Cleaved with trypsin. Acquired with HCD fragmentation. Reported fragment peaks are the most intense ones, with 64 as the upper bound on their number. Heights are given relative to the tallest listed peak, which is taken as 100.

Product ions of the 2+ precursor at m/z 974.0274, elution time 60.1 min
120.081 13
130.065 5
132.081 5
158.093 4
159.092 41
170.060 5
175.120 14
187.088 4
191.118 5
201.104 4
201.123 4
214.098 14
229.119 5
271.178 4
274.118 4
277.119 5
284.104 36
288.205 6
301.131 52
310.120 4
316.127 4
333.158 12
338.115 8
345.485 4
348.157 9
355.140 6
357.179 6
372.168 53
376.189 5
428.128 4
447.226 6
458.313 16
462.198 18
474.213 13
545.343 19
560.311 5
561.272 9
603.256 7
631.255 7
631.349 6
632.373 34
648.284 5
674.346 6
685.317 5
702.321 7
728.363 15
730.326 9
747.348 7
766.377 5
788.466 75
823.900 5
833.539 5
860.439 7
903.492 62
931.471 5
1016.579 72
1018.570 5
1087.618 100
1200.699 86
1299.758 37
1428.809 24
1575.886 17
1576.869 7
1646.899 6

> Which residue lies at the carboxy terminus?
Residue: arginine (R).

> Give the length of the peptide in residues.
The peptide has 18 residues.

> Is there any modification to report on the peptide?
No, none.

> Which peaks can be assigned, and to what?
175.12 [y1 +R] | 288.21 [y2 +L] | 458.31 [y4 +GI] | 545.34 [y5 +S] | 632.37 [y6 +S] | 788.47 [y8 +GV] | 903.49 [y9 +D] | 1016.58 [y10 +L] | 1087.62 [y11 +A] | 1200.70 [y12 +L] | 1299.76 [y13 +V] | 1428.81 [y14 +E] | 1575.89 [y15 +F] | 1646.90 [y16 +A] | 301.13 [b2 +WN] | 372.17 [b3 +A] | 648.28 [b5 +FE] | 747.35 [b6 +V] | 860.44 [b7 +L] | 931.47 [b8 +A] | 158.09 [y1-NH3] | 271.18 [y2-NH3] | 284.10 [b2-NH3] | 355.14 [b3-NH3] | 631.26 [b5-NH3] | 730.33 [b6-NH3] | 201.12 [EV-CO internal] | 229.12 [EV internal] | 277.12 [FE internal] | 333.16 [NAF internal] | 348.16 [AFE internal] | 357.18 [ALDG internal] | 376.19 [FEV internal] | 447.23 [AFEV internal] | 462.20 [NAFE internal] | 120.08 [immonium F] | 159.09 [immonium W]

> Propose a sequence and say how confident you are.
WNAFEVLALDGVSSGILR (confidence 99%)

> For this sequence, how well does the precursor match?
Computed m/z 974.0204, giving +7.2 ppm error.

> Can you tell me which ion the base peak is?
Peak m/z 1087.618 -> y11: the last 11 residues (ALDGVSSGILR), charge 1+.